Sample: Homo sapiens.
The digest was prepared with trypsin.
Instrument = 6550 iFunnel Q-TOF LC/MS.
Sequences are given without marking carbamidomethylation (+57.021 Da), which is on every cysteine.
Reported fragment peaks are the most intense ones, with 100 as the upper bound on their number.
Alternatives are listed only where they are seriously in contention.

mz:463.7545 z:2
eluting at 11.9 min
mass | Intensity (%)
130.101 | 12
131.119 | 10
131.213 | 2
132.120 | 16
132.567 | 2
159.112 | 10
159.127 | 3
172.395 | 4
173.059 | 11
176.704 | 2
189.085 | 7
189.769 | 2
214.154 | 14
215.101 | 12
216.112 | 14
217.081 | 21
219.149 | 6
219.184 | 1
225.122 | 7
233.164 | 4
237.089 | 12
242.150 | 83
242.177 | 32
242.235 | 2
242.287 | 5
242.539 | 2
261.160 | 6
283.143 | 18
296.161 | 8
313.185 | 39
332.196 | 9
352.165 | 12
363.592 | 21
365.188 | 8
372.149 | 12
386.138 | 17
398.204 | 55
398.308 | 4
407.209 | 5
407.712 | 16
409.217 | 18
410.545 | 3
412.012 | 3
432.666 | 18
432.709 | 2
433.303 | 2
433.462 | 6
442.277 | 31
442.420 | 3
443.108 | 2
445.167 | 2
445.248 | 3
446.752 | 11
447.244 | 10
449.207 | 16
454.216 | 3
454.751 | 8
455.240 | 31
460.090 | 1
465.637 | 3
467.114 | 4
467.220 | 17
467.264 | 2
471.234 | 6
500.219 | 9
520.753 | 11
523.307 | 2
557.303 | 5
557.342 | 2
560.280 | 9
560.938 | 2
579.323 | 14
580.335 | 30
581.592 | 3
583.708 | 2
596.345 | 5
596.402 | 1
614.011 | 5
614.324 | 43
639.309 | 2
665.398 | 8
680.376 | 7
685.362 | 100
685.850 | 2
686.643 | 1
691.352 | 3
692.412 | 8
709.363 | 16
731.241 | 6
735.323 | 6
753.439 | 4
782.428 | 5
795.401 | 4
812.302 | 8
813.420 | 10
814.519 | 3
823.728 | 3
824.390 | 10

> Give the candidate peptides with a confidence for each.
IQAGDPVAR
How sure: 0.99

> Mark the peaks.
y7	685.362
b2	242.150
y8-H2O(2+)	398.204
y6	614.324
b3	313.185
y4	442.277
precursor-NH3(2+)	455.240
b5-H2O	467.220
a2	214.154
int(QAGD)	372.149
y8	813.420
b3-NH3	296.161
precursor-H2O(2+)	454.751
b2-NH3	225.122
y5	557.303
y8(2+)	407.209